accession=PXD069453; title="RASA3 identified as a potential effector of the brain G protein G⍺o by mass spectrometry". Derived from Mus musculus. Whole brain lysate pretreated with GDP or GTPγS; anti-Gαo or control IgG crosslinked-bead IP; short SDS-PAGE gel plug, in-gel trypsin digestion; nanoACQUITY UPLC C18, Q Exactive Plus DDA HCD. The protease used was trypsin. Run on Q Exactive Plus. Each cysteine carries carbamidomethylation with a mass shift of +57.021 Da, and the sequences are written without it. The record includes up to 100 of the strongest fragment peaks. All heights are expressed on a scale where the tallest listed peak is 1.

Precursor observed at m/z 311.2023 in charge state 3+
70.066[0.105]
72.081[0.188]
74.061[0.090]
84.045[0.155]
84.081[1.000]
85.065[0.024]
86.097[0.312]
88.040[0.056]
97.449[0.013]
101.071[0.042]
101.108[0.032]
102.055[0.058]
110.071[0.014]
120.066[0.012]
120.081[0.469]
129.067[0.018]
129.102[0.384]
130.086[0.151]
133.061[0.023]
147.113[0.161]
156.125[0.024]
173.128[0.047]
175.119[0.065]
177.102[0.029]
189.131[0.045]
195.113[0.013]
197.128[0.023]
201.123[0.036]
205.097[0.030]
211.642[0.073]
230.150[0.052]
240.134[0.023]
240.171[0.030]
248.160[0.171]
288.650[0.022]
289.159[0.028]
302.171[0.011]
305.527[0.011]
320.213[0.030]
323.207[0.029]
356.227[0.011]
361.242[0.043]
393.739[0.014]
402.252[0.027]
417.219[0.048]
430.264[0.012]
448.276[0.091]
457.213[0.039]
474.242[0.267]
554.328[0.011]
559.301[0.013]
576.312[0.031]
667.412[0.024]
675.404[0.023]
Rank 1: KKVQSLTK, probability 0.99
Monoisotopic mass: 930.5862 Da
Mass error: -1.2 ppm
Intensity explained: 64%
Backbone bonds with an ion: 6 of 7
Measured neutral mass: 930.585 Da
Stretches of unproven order: V3-Q4
Labelled peaks:
- imm V, 72.081
- y1 2+, 74.061
- imm Q-NH3, 84.045
- imm K-NH3, 84.081
- imm L/I, 86.097
- imm Q, 101.071
- a1, 101.108
- b2 2+, 129.102
- y1-NH3, 130.086
- y1, 147.113
- y2-H2O, 230.150
- b2-NH3, 240.171
- y2, 248.160
- int. SLT, 302.171
- precursor-NH3 3+, 305.527
- int. KVQ, 356.227
- y3, 361.242
- y7-NH3 2+, 393.739
- y7 2+, 402.252
- y4-H2O, 430.264
- y4, 448.276
- b5-NH3, 554.328
- b6-NH3, 667.412
- y6, 675.404